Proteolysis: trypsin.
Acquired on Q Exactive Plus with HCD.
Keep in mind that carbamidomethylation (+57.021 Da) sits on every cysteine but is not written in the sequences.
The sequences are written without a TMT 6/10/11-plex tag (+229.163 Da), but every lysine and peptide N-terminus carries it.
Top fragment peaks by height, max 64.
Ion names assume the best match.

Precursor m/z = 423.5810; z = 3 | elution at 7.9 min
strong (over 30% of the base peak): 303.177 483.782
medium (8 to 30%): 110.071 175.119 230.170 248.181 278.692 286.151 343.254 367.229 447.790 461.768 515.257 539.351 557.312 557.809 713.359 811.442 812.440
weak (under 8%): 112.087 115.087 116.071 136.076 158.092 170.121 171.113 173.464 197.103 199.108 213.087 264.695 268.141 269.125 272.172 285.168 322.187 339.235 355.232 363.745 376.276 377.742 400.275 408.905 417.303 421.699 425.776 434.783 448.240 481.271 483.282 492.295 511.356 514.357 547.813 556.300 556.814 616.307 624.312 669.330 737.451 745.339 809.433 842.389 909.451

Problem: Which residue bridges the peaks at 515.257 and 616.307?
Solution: A residue mass of 101.048, that of threonine (T), matches the observed gap of 101.050.

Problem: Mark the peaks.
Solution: immonium R-NH3 at 112.087, y1-NH3 at 158.092, int. PT-CO at 171.113, y1 at 175.119, int. PT at 199.108, int. PD at 213.087, cleaved tag at 230.170, b3++ at 278.692, y2-H2O at 285.168, y2-NH3 at 286.151, y2 at 303.177, b1 at 343.254, b5++ at 377.742, b2 at 400.275, b7++ at 483.782, y4 at 515.257, b3-NH3 at 539.351, b8++ at 547.813, y5 at 616.307, y6 at 713.359, b5-NH3 at 737.451, y8-NH3 at 909.451

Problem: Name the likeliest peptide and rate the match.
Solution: IGRPTPDQR
Estimated confidence: 0.99